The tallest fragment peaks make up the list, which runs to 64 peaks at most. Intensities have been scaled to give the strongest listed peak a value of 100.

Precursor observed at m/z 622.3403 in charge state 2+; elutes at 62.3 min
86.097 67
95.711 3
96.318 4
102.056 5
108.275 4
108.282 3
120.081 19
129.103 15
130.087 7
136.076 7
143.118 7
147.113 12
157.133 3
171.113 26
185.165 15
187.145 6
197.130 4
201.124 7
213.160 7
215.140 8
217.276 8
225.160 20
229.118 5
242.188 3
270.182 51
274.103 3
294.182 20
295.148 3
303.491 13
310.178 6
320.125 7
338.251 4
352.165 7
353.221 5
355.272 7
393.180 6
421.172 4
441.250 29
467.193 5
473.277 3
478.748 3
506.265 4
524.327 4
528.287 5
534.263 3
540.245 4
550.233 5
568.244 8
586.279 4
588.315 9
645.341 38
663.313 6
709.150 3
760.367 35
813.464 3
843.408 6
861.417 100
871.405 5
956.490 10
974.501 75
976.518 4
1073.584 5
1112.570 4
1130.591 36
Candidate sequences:
  LGVLTDGFFFK 0.99
Mods: none
Elemental formula: C62H90N12O15
Monoisotopic mass: 1242.6649 Da
Matched intensity: 79%
Cleavages seen: 10 of 10
From protein: Exosome complex component RRP40 (Rrp40, Q8IPX7)
Assigned peaks: 147.113: y1, 294.182: y2, 441.250: y3, 588.315: y4, 645.341: y5, 760.367: y6, 861.417: y7, 974.501: y8, 1130.591: y10, 171.113: b2, 270.182: b3, 129.103: y1-H2O, 130.087: y1-NH3, 843.408: y7-H2O, 956.490: y8-H2O, 478.748: y8-H2O 2+, 528.287: y9-H2O 2+, 1112.570: y10-H2O, 143.118: a2, 242.188: a3, 185.165: internal VL-CO, 187.145: internal LT-CO, 197.130: internal LT-H2O, 213.160: internal VL, 215.140: internal LT, 274.103: internal TDG, 320.125: internal DGF, 352.165: internal GFF, 421.172: internal TDGF, 467.193: internal DGFF, 86.097: immonium L/I, 120.081: immonium F

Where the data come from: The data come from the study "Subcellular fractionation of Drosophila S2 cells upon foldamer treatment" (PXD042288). Sample source (organism): Drosophila melanogaster. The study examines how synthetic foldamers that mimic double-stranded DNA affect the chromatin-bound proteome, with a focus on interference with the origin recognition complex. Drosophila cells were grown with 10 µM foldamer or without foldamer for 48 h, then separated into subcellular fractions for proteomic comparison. Sample conditions: material: cultured cells; medium: Schneider's Drosophila medium; time: 48 h. The protein sample was treated with trypsin for digestion. The mass spectrometer used was Q Exactive HF, with HCD as the fragmentation method.